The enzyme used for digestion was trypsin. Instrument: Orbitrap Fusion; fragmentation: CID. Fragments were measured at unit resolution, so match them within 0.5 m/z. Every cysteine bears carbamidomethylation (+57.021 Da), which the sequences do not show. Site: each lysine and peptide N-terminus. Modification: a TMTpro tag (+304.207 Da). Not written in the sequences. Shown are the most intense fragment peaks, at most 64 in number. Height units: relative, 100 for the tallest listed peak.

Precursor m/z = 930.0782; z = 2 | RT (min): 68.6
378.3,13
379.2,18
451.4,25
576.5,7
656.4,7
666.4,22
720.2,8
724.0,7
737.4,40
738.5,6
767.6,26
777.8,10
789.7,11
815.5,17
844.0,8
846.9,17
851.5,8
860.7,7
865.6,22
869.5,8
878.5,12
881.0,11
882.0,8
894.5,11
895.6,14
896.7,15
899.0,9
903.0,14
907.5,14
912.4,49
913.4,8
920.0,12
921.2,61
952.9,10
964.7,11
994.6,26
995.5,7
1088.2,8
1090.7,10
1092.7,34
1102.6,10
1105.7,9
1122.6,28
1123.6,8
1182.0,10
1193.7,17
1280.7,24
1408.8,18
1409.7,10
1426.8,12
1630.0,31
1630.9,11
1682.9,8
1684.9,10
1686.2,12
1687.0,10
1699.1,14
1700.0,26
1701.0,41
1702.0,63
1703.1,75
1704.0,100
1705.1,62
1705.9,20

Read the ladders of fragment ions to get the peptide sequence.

Converting the precursor at m/z 930.0782 (2+) to neutral mass gives 1858.142 Da.

The y series is read from the C-terminus and starts from water plus a proton (19.018):
y1 451.4: +432.4 = K(+304.21)
y3 666.4: +215.0 = a mass that would fit N + T, or Q + S
y4 767.6: +101.2 = T
y5 895.6: +128.0 = Q
y6 994.6: +99.0 = V
y7 1122.6: +128.0 = Q
From the final y ion to the whole peptide (MH+): 736.5 = K(+304.21) with the terminal +304.21

The b series is read from the N-terminus and starts from a proton (1.007):
b1 737.4: +736.4 = K(+304.21) with the terminal +304.21
b2 865.6: +128.2 = Q
b3 964.7: +99.1 = V
b4 1092.7: +128.0 = Q
b5 1193.7: +101.0 = T
b6 1280.7: +87.0 = S
b7 1408.8: +128.1 = Q
Step from the last b ion to MH+ less water: 432.3 = K(+304.21)

The peptide that matches is KQVQTSQK, with a calculated mass of 1858.146 Da.

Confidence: confident, 99%
Ion assignments:
precursor-H2O++: 921.2
b_1+: 737.4
b_4+: 1092.7
y_7+: 1122.6
y_6+: 994.6
y_4+: 767.6
y_1+: 451.4
b_6+: 1280.7
y_3+: 666.4
b_2+: 865.6
b_7+: 1408.8
b_5+: 1193.7
y_5+: 895.6
y_5-NH3+: 878.5
b_3+: 964.7
b_7+ isotope: 1409.7
y_7-NH3+: 1105.7
y_7+ isotope: 1123.6
y_6+ isotope: 995.5
b_1+ isotope: 738.5